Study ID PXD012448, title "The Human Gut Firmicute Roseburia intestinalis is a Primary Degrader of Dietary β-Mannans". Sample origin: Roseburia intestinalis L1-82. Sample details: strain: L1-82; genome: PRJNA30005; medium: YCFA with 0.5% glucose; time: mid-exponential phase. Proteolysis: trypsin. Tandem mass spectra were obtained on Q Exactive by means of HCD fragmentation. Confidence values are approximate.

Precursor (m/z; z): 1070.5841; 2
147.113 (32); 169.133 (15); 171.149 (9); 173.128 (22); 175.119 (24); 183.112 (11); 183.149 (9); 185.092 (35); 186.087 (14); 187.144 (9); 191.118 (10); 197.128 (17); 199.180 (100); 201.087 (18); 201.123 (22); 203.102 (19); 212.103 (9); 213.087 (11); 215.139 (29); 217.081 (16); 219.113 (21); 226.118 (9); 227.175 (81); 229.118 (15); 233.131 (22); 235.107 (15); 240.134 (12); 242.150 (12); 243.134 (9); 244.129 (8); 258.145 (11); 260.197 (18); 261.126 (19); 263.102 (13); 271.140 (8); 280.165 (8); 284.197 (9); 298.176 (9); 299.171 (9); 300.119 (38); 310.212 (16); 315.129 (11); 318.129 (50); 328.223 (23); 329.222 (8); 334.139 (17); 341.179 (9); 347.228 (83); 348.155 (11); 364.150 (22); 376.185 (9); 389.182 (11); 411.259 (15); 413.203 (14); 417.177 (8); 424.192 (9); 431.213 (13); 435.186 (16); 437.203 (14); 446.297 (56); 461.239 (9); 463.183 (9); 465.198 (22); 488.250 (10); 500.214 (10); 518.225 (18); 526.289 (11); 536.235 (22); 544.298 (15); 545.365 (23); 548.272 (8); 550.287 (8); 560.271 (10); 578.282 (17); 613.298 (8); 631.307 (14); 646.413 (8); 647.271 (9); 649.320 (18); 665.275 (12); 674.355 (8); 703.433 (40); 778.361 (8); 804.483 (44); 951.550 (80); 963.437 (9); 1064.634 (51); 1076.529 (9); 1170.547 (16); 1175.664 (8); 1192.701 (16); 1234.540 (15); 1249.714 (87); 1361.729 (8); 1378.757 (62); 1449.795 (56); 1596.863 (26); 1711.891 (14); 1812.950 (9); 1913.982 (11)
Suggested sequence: IITTDFAEGQIFTGTVVSIK
P(correct): 99%
Formula: C98H158N22O31 | Mass error: +3.4 ppm | Matched intensity: 76% | Protein's organism: Roseburia intestinalis
Labelled peaks:
a2: 199.180
y12: 1249.714
y3: 347.228
b2: 227.175
y9: 951.550
y13: 1378.757
y4: 446.297
y14: 1449.795
y10: 1064.634
internal TTD: 318.129
y8: 804.483
y7: 703.433
internal TTD-H2O: 300.119
internal TT-H2O: 185.092
y1: 147.113
internal IT: 215.139
y15: 1596.863
y5: 545.365
b3: 328.223
internal TV-CO: 173.128
internal TV: 201.123
internal TDF: 364.150
internal TTDF: 465.198
internal FA: 219.113
internal TT: 203.102
y2: 260.197
internal AE: 201.087
internal DFA: 334.139
internal IT-H2O: 197.128
internal TDFA: 435.186
b3-H2O: 310.212
internal TD: 217.081
y11: 1192.701
internal DF-CO: 235.107
b4-H2O: 411.259
b5: 544.298
y16: 1711.891
internal GQ: 186.087
internal ITTD: 431.213
internal DF: 263.102
internal QI: 242.150
internal GTV-H2O: 240.134
b5-H2O: 526.289
y18: 1913.982
internal EGQ: 315.129
internal GTV: 258.145
internal FAE: 348.155
internal TV-H2O: 183.112
internal FA-CO: 191.118
b10: 1076.529
internal GQI: 299.171
internal IT-CO: 187.144
y17: 1812.950
internal DFAE: 463.183
y13-NH3: 1361.729
y3-H2O: 329.222
y11-NH3: 1175.664
y6: 646.413